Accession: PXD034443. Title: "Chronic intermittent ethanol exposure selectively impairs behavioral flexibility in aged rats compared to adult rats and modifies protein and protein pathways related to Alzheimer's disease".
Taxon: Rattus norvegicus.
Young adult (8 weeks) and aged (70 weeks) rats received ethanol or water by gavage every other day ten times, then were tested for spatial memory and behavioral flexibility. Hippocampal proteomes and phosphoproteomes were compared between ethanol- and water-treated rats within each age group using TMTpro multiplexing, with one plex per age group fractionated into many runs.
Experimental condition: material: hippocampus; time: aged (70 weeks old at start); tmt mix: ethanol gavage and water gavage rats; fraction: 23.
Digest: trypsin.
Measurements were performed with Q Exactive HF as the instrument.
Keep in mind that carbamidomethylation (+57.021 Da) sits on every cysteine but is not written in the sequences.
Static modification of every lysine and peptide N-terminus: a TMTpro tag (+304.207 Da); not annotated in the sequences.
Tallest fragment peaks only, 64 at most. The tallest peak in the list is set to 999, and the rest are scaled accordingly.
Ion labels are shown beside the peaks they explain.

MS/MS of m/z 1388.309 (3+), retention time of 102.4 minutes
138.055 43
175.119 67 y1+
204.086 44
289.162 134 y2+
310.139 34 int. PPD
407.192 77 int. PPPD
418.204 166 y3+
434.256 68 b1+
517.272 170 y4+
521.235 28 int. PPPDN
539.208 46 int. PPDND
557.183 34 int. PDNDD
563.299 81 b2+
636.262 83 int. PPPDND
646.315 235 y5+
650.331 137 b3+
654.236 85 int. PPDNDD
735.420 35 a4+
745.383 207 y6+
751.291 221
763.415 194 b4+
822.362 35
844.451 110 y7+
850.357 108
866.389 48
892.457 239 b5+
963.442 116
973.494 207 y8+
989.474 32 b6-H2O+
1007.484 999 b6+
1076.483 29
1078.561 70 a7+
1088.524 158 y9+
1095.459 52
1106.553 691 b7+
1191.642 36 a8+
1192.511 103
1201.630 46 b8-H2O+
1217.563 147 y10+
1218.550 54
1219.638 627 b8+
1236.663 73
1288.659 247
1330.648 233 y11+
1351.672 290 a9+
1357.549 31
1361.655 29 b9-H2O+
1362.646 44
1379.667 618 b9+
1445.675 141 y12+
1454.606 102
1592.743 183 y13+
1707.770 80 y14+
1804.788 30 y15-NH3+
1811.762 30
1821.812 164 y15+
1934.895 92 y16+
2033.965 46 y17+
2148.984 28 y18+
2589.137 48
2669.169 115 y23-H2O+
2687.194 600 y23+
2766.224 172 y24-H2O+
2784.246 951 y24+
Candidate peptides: {"EESLEDVLCPPPDNDDVINDFDIEDEVVEVENR": 0.99}
Modifications: only the fixed ones
Formula: C170[13C]7H273N41[15N]2O70S
Cleavages seen: 28 of 32
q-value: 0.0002
From protein: Ubiquitin-like domain-containing CTD phosphatase 1 (Ublcp1, Q5FWT7)
Taxon: Rattus norvegicus
Neutral mass: 4161.905 Da